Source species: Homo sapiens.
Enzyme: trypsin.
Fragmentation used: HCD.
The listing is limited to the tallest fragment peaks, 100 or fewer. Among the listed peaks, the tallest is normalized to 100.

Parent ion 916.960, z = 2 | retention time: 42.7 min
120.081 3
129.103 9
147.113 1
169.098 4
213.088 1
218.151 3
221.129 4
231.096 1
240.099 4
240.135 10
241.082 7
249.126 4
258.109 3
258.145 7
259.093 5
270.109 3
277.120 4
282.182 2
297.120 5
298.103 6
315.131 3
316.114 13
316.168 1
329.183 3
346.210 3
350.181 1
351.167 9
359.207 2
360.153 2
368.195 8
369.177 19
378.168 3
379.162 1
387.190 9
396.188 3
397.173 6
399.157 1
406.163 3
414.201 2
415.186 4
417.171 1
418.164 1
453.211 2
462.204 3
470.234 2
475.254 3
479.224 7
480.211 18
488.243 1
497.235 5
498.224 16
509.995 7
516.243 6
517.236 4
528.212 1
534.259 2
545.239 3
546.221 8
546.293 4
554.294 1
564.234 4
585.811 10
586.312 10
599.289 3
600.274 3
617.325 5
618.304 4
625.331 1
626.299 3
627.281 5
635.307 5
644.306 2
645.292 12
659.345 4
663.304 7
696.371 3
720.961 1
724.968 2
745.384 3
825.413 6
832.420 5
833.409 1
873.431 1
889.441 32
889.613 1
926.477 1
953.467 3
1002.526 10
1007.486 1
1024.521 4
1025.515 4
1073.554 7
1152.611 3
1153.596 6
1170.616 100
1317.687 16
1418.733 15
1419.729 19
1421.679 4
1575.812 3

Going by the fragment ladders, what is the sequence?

With m/z 916.960 and charge 2+, the precursor has a neutral mass of 1831.905 Da.

The y ladder begins at 19.018 (water plus a proton) and is read from the C-terminus:
y1 147.113: +128.095 = K
y2 218.151: +71.038 = A
y3 346.210: +128.059 = Q
y4 475.254: +129.044 = E
y5 546.293: +71.039 = A
y6 617.325: +71.032 = A
y7 745.384: +128.059 = Q
y8 832.420: +87.036 = S
y9 889.441: +57.021 = G
y10 1002.526: +113.085 = L/I
y11 1073.554: +71.028 = A
y12 1170.616: +97.062 = P
y13 1317.687: +147.071 = F
y14 1418.733: +101.046 = T
Step from the last y ion to MH+: 414.18 = an open gap

b series, reading in from the N-terminus, initial value a proton (1.007):
b2 259.093: +258.086 = a gap consistent with E + E
b3 316.114: +57.021 = G
b4 415.186: +99.072 = V
b6 663.304: +248.118 = a gap that fits F + T (order open)

Partial sequence: <258.086>GVTFPALGSQAAEQAK. Read L as L or I.

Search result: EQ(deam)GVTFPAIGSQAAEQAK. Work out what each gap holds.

258.086: EQ(deam), 258.085 by calculation
Calculated mass 1831.895 Da; observed 1831.905 Da.

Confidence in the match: very high, 98%
Ions assigned: [(120.081, "immonium F"), (129.103, "y1-H2O"), (147.113, "y1"), (169.098, "int(PA)"), (218.151, "y2"), (221.129, "int(TF-CO)"), (231.096, "a2"), (240.099, "int(EQ-H2O)"), (240.135, "int(GVT-H2O)"), (241.082, "b2-H2O"), (249.126, "int(TF)"), (258.109, "int(EQ)"), (258.145, "int(GVT)"), (259.093, "b2"), (282.182, "int(PAI)"), (298.103, "b3-H2O"), (316.114, "b3"), (316.168, "int(FPA)"), (329.183, "y3-NH3"), (346.210, "y3"), (387.190, "a4"), (397.173, "b4-H2O"), (415.186, "b4"), (475.254, "y4"), (498.224, "b5-H2O"), (546.293, "y5"), (554.294, "int(PAIGSQ)"), (585.811, "y12^2"), (586.312, "y12^2 isotope"), (617.325, "y6"), (635.307, "a6"), (645.292, "b6-H2O"), (659.345, "y13^2"), (663.304, "b6"), (745.384, "y7"), (832.420, "y8"), (889.441, "y9"), (1002.526, "y10"), (1073.554, "y11"), (1152.611, "y12-H2O"), (1153.596, "y12-NH3"), (1170.616, "y12"), (1317.687, "y13"), (1418.733, "y14"), (1419.729, "y14 isotope")]